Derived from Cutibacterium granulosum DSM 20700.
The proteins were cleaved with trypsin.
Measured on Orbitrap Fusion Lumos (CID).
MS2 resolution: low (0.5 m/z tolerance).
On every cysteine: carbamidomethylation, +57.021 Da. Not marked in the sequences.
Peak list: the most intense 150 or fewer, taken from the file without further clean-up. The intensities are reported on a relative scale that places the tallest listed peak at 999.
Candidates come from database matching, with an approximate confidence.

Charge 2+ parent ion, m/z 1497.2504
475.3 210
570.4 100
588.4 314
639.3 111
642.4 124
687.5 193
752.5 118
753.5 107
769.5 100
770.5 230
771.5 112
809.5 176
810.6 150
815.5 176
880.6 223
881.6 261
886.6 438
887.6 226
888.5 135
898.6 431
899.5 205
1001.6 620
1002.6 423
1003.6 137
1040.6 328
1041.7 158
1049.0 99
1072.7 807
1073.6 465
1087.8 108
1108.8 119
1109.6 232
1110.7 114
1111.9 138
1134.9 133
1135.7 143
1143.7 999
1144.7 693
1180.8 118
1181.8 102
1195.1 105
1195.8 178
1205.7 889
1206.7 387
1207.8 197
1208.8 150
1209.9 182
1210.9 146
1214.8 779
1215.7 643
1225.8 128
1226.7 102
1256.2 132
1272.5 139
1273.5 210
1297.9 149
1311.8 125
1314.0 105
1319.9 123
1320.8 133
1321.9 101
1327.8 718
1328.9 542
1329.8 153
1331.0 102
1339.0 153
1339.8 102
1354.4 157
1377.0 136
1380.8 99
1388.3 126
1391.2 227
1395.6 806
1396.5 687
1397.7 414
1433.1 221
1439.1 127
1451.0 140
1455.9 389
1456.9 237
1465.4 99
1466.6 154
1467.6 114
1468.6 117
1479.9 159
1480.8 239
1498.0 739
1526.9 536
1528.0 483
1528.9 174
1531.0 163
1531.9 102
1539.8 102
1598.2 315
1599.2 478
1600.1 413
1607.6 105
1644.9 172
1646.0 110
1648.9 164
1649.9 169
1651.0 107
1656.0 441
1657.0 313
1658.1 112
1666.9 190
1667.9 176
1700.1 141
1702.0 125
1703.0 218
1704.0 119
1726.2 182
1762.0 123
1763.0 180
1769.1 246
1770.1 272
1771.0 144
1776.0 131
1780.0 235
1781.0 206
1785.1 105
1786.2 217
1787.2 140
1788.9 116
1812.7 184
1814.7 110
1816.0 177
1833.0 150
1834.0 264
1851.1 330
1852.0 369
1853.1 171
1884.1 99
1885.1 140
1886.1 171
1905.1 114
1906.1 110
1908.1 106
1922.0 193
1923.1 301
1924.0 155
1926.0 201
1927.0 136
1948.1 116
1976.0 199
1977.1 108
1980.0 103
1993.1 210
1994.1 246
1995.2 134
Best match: ELLQSAQGAPDDLEAQLAAADAQVLGGDVK
Confidence: high, 90%
Also possible: none found
Precursor mass error: -4.2 ppm; Intensity explained: 50%; From protein: Thioredoxin (L860_03990, A0A9X5R3D4)
Identified fragments: 475.3 y5, 570.4 y6-18, 588.4 y6, 642.4 b6, 687.5 y7, 752.5 b7-18, 770.5 b7, 771.5 b7 isotope, 809.5 b8-18, 815.5 y8, 880.6 b9-18, 881.6 b9-17, 886.6 y9, 887.6 y9 isotope, 898.6 b9, 899.5 b9 isotope, 1001.6 y10, 1002.6 y10 isotope, 1072.7 y11, 1073.6 y11 isotope, 1143.7 y12, 1144.7 y12 isotope, 1214.8 y13, 1215.7 y13 isotope, 1225.8 b12, 1226.7 b12 isotope, 1319.9 y27^2+, 1320.8 b13-18, 1321.9 b13-18 isotope, 1327.8 y14, 1328.9 y14 isotope, 1433.1 y29^2+, 1455.9 y15, 1456.9 y15 isotope, 1526.9 y16, 1528.0 y16 isotope, 1648.9 b16-18, 1656.0 y17, 1657.0 y17 isotope, 1666.9 b16, 1667.9 b16 isotope, 1763.0 b17-17, 1769.1 y18, 1770.1 y18 isotope, 1780.0 b17, 1781.0 b17 isotope, 1833.0 b18-18, 1834.0 b18-17, 1851.1 b18, 1852.0 b18 isotope, 1884.1 y19, 1885.1 y19 isotope, 1922.0 b19, 1976.0 b20-17, 1977.1 b20-17 isotope, 1993.1 b20, 1994.1 b20 isotope